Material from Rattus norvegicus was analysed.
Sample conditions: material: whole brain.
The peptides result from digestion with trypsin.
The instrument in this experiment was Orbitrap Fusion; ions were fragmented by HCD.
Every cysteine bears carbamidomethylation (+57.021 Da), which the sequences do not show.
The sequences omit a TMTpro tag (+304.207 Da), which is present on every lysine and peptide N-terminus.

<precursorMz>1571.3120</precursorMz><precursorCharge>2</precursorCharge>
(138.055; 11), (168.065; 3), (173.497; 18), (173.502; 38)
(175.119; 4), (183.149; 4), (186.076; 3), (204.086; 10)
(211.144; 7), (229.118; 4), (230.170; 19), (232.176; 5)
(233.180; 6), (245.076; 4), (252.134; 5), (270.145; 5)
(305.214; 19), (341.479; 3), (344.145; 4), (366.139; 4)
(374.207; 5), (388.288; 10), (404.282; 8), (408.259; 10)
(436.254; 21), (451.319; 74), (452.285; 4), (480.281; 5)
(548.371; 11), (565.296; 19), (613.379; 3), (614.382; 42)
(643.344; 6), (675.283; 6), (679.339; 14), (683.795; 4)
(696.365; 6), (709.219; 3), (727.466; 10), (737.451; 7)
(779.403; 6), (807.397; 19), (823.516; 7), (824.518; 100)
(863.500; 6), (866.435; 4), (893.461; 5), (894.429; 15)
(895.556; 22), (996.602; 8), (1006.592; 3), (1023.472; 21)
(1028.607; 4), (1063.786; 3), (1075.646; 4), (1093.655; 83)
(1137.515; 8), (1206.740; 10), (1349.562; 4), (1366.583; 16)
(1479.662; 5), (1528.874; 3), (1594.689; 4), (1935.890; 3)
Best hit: MENQSENNDIDEVIIPTAPLYK
P(correct): 99%
Other contenders: nothing close
Chemical formula: C125[13C]14H223N29[15N]4O46S
Explained intensity: 73%
Bond coverage: 18 of 21
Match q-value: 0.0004
Source protein: Tumor susceptibility gene 101 protein (Tsg101, Q6IRE4)
Residues whose order the peaks leave open: N8-D9, E12-I14
Annotated peaks: {"internal IP-CO": 183.149, "internal IP": 211.144, "internal DI": 229.118, "internal DE": 245.076, "internal PTA-H2O": 252.134, "internal PTA": 270.145, "whole tag": 305.214, "internal DID": 344.145, "internal PLY": 374.207, "a1+": 408.259, "b1+": 436.254, "y1+": 451.319, "internal PTAPL": 480.281, "b2+": 565.296, "y2+": 614.382, "internal PTAPLY": 643.344, "b3+": 679.339, "y3+": 727.466, "a4+": 779.403, "b4+": 807.397, "y4+": 824.518, "a5+": 866.435, "b5+": 894.429, "y5+": 895.556, "y6+": 996.602, "b6+": 1023.472, "y7-H2O+": 1075.646, "y7+": 1093.655, "b7+": 1137.515, "y8+": 1206.740, "b9-NH3+": 1349.562, "b9+": 1366.583, "b10+": 1479.662, "b11+": 1594.689, "b14+": 1935.890}